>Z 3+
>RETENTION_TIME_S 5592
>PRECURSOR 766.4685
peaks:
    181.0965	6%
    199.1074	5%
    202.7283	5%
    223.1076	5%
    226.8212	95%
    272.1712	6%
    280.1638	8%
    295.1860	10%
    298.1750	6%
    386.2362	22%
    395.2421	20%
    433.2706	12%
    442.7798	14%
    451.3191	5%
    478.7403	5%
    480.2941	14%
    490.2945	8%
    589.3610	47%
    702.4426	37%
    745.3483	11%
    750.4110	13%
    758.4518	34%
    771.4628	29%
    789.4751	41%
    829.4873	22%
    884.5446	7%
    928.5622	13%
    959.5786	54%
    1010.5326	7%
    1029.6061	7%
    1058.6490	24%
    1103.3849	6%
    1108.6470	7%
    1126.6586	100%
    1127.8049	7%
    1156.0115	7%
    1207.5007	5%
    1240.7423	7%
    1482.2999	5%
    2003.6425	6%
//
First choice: (tmtpro)-QGVLSIGVIPTVAPYLLPR - 99%
Modified residues: a TMTpro tag on the N-terminus | Molecular formula: C102[13C]7H182N24[15N]2O27 | Monoisotopic mass: 2296.3843 Da | Precursor error: -0.3 ppm | Explained intensity: 64% | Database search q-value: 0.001 | Source protein: Redox-sensitive transcriptional activator (oxyR, Q6MK93) | Residues: 97-115 | Organism: Bdellovibrio bacteriovorus | Precursor neutral mass: 2296.384 Da
Peak assignments: 1126.6586 y10; 959.5786 b7; 589.3610 b3; 789.4751 b5; 702.4426 b4; 758.4518 y6; 771.4628 b5-H2O; 1058.6490 b8; 829.4873 y7; 928.5622 y8; 433.2706 b1; 280.1638 internal PTV-H2O; 490.2945 b2; 1029.6061 y9; 884.5446 b6-H2O; 1108.6470 y10-H2O; 181.0965 internal PT-H2O; 272.1712 y2; 298.1750 internal PTV; 199.1074 internal PT

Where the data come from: Sample: Bdellovibrio bacteriovorus HD100. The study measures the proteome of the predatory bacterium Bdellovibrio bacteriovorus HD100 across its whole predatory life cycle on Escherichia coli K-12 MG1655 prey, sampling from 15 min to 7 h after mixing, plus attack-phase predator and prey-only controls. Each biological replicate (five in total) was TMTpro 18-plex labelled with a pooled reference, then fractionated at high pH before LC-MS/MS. Conditions of this sample: strain: HD100 and K-12 MG1655; material: cell pellet; genotype: wild type; medium: Ca/HEPES buffer. The peptides come from proteins digested with trypsin. For these measurements the instrument was Orbitrap Fusion Lumos.